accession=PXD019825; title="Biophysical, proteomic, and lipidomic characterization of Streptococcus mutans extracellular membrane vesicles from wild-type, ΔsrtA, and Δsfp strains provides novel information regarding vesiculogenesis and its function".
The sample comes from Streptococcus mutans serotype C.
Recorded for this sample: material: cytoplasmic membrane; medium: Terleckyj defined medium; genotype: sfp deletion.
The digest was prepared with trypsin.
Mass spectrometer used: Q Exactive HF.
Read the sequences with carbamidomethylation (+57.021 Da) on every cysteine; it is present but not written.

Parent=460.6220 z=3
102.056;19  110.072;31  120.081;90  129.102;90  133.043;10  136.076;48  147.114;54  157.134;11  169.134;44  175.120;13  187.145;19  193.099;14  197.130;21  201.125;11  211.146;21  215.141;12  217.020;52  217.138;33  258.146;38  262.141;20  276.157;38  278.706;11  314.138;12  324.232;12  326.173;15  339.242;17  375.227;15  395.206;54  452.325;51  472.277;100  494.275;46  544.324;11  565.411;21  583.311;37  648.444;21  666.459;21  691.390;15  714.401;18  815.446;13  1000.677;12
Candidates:
* KPLILTIEPVEK	0.99
PTMs: none
Molecular formula: C65H114N14O18
Explained intensity: 49%
Cleavages seen: 8 of 11
Organism: Streptococcus mutans
Residues the ladder does not order: K1-L3, I7-E8
Identified fragments: 102.06 E immonium; 129.10 y1-H2O; 147.11 y1; 258.15 y2-H2O; 276.16 y2; 324.23 internal-PLI; 326.17 internal-EPV; 339.24 b3; 375.23 y3; 452.33 b4; 472.28 y4; 565.41 b5; 583.31 y5-H2O; 648.44 b6-H2O; 666.46 b6; 714.40 y6; 815.45 y7